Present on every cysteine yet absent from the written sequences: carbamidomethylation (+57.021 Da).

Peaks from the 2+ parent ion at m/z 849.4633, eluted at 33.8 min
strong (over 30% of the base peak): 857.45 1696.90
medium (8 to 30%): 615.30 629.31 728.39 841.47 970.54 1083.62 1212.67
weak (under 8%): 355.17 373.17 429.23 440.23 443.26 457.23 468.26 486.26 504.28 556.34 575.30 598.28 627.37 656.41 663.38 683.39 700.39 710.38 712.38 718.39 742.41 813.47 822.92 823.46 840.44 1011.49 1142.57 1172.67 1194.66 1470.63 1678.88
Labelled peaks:
m/z 504.28: y_4
m/z 575.30: y_5 +A
m/z 857.45: y_8 +PNA
m/z 429.23: y_8++
m/z 970.54: y_9 +L
m/z 1083.62: y_10 +L
m/z 1212.67: y_11 +E
m/z 663.38: y_12++ +L
m/z 742.41: y_14++ +AS
m/z 373.17: b_4
m/z 486.26: b_5 +L
m/z 615.30: b_6 +E
m/z 728.39: b_7 +L
m/z 841.47: b_8 +L
m/z 1194.66: y_11-H2O
m/z 355.17: b_4-H2O
m/z 710.38: b_7-H2O
m/z 823.46: b_8-H2O
m/z 700.39: a_7
m/z 813.47: a_8
m/z 840.44: prec-H2O++
m/z 443.26: int SLEL
ID: VDASLELLPNAATDIR
Confidence: 0.99
Calculated mass: 1696.8996 Da | Precursor mass error: +7.3 ppm | Bonds covered: 8 of 15 | Residues whose order the peaks leave open: V1-D2, A3-S4, P9-A11, T13-R16

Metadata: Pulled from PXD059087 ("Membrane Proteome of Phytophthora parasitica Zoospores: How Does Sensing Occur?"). Sample from Phytophthora nicotianae. Flagella and cell bodies separated, membrane proteins enriched (Mem-PER kit), SDS-PAGE gel bands trypsin-digested, C18 desalted; nanoElute C18 Aurora column, timsTOF Pro, positive DDA-PASEF, PEAKS label-free quantification. Experimental condition: material: zoospore flagella membrane fraction; time: zoospore stage; medium: V8 liquid medium, then 2% water agar for 7 days, zoospores released in water; extract: membrane-enriched (Mem-PER), SDS-PAGE gel band in-gel tryptic digest. The digesting enzyme was trypsin. MS/MS acquired on timsTOF Pro.